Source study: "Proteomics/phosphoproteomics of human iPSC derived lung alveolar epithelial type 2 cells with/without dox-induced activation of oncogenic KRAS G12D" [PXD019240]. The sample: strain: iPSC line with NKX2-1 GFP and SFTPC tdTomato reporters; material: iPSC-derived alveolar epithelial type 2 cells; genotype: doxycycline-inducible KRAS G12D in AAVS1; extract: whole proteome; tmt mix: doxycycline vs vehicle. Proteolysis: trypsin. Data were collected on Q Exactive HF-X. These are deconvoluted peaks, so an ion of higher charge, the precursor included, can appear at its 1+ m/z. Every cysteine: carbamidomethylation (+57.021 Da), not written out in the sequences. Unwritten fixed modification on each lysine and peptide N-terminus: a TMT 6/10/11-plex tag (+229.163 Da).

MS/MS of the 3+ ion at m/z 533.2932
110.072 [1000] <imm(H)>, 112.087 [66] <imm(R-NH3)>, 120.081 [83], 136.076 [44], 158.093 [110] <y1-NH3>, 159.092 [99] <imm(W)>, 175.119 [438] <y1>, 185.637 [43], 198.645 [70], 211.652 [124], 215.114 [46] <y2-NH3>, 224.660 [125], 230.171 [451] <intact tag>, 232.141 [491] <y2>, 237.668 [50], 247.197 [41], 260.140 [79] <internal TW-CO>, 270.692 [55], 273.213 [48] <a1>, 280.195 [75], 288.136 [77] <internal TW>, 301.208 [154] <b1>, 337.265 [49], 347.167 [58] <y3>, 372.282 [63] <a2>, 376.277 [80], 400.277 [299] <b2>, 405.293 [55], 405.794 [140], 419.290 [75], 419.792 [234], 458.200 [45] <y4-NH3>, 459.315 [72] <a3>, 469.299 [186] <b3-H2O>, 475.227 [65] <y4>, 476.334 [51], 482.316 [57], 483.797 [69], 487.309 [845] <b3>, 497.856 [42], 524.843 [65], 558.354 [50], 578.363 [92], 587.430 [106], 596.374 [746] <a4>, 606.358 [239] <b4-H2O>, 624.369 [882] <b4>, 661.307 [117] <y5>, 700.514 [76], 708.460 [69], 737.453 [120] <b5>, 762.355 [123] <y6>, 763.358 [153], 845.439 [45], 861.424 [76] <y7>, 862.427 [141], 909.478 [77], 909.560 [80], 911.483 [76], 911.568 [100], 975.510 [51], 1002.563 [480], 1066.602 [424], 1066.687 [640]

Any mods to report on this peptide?
No, there is none to report.

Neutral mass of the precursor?
In daltons, 1596.858, from (m/z − 1.00728) × 3.

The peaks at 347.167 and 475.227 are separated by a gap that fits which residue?
Delta = 128.060; match: glutamine (Q) (residue mass 128.059).

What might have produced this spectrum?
{"AVSHLVTWQDGR": "secure"}

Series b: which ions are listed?
b1, b2, b3, b4 and b5.

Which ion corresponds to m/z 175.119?
m/z 175.119 is assigned as y1, that is, the last residue (R), charge 1+.